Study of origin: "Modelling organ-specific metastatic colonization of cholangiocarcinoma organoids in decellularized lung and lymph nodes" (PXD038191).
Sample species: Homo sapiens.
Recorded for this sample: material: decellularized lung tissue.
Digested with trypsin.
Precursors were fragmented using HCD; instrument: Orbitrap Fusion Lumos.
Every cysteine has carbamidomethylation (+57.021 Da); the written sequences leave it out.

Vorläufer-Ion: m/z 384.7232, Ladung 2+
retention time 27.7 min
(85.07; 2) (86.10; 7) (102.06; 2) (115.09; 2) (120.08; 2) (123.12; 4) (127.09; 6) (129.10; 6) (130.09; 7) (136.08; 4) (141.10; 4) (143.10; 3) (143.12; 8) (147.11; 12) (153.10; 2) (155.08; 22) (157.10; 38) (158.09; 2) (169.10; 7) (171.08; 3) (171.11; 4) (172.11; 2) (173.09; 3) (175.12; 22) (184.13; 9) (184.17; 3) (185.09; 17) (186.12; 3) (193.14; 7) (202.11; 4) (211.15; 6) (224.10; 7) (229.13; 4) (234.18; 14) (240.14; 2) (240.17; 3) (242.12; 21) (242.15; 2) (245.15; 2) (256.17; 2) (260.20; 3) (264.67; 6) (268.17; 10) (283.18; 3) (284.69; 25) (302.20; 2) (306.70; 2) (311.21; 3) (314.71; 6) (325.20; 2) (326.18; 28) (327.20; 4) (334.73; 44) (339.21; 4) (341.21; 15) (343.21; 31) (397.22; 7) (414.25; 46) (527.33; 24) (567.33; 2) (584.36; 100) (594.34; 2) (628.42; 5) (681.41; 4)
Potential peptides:
- SPGLAPAR	very high
Modified residues: none; Elemental formula: C33H57N11O10; Calculated mass: 767.4290 Da; Share of listed intensity explained: 68%; Backbone bonds with an ion: 6 of 7; Protein match: Epidermal growth factor-like protein 7 (EGFL7, Q9UHF1); Precursor neutral mass: 767.432 Da
Peak annotations: {"584.36": "y6", "414.25": "y4", "157.10": "a2", "343.21": "y3", "326.18": "y3-NH3", "527.33": "y5", "175.12": "y1", "155.08": "internal PG", "242.12": "b3", "185.09": "b2", "341.21": "y7 2+", "268.17": "internal PGL", "143.12": "internal GL-CO", "224.10": "b3-H2O", "397.22": "y4-NH3", "169.10": "internal AP", "86.10": "imm L/I", "127.09": "internal PG-CO", "681.41": "y7", "339.21": "internal PGLA", "171.11": "internal GL", "229.13": "y2-NH3", "141.10": "internal AP-CO", "158.09": "y1-NH3", "567.33": "y6-NH3", "242.15": "internal GLA", "240.14": "internal APA", "325.20": "y3-H2O"}